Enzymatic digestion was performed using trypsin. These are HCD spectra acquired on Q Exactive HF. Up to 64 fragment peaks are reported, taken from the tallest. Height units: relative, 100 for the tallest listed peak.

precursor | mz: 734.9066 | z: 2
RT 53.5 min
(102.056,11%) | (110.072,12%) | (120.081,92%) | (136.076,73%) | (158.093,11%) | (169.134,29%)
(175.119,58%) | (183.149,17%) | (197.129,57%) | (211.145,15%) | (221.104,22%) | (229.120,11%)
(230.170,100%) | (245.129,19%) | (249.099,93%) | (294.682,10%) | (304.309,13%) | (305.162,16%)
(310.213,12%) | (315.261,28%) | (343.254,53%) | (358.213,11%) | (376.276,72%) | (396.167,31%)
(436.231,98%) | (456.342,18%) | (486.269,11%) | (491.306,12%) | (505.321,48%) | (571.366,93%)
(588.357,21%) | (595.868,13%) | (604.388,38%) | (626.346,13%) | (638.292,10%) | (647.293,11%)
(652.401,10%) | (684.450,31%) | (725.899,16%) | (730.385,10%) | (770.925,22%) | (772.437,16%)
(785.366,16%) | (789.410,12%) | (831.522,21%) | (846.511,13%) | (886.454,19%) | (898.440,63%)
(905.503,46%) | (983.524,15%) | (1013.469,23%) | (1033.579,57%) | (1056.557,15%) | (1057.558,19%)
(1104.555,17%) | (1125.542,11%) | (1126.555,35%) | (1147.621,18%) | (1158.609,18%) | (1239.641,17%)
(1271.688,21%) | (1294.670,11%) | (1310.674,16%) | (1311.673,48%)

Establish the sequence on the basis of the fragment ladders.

A neutral mass of 1467.799 Da follows from the precursor at m/z 734.9066 with charge 2+.

y series, C-terminal residue first, counted from water plus a proton (19.018):
y1 175.119: +156.101 = R
y3 436.231: +261.112 = tentatively F + N, order unknown
y5 638.292: +202.061 = tentatively A + M, or D + S, order unknown
y6 785.366: +147.074 = F
y7 898.440: +113.074 = L/I
y8 1013.469: +115.029 = D
y9 1126.555: +113.086 = L/I
Final y -> MH+: 342.25 = L/I with the terminal +229.16

Reading from the N-terminal end, the b series starts at a proton (1.007):
b1 343.254: +342.247 = L/I with the terminal +229.16
b2 456.342: +113.088 = L/I
b3 571.366: +115.024 = D
b4 684.450: +113.084 = L/I
b5 831.522: +147.072 = F
b7 1033.579: +202.057 = tentatively D + S, order unknown
b8 1147.621: +114.042 = N
Whole peptide (MH+, less water) minus the last b ion: 303.17 = tentatively F + R, order unknown

Across the two ladders, b 1147.621 to the complement of y 175.119: 147.07 = F

These singly charged ions give only part of the sequence: [+229.1629]-LLDLF[gap 202.057]NFR. I and L are not distinguished.

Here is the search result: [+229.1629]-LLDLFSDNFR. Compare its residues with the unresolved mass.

The gap of 202.057 is SD, calculated 202.059.
Its calculated mass is 1467.792 Da, and the precursor gives 1467.799.

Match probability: 99%
Peak identities: 175.12 (y_1 +R), 436.23 (y_3 +NF), 638.29 (y_5 +SD), 785.37 (y_6 +F), 898.44 (y_7 +L), 1013.47 (y_8 +D), 1126.56 (y_9 +L), 343.25 (b_1 +[+229.1629]-L), 456.34 (b_2 +L), 571.37 (b_3 +D), 684.45 (b_4 +L), 831.52 (b_5 +F), 1033.58 (b_7 +SD), 1147.62 (b_8 +N), 158.09 (y_1-NH3), 305.16 (y_2-NH3), 315.26 (a_1), 725.90 (p-H2O²⁺), 229.12 (internal LD), 120.08 (imm F), 230.17 (cleaved tag)
Probable second peptide in the scan: [+229.1629]-NPANYFAEVEQMAFDPSNM[+15.9949]PPGIEPSPDK[+229.1629] (5+, m/z 734.16): 376.28 (y_1), 491.31 (y_2), 588.36 (y_3), 626.35 (b_4), 772.44 (y_5), 789.41 (b_5)